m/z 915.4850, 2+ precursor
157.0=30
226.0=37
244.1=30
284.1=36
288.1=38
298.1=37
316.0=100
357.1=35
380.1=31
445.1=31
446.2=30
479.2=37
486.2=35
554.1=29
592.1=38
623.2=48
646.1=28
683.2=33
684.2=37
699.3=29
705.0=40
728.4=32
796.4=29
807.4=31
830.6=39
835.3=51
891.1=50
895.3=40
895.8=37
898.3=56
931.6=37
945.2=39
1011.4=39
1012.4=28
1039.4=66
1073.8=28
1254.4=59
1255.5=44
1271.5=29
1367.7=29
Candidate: EWFLSQGFIVHELPK (very high)
Mods: none; Error: +2.3 ppm; Explained intensity: 43%; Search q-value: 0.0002; Measured neutral mass: 1828.955 Da; Order not shown by the fragments: E1-W2, S5-Q6, G7-F8, I9-V10, P14-K15
Annotation:
mz,ion
244.1,y(2)
357.1,y(3)
486.2,y(4)
623.2,y(5)
835.3,y(7)
1039.4,y(9)
1254.4,y(11)
1367.7,y(12)
316.0,b(2)
226.0,y(2)-H2O
298.1,b(2)-H2O
445.1,b(3)-H2O
646.1,b(5)-NH3
288.1,a(2)
1255.5,y(11) isotope

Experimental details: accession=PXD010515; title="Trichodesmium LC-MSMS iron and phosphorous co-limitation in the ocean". The sample was obtained from Trichodesmium erythraeum IMS101. Recorded for this sample: strain: IMS101. For digestion, trypsin was used. The peptides were measured on Orbitrap Fusion. Fragment masses are of low resolution, good to about 0.5 m/z.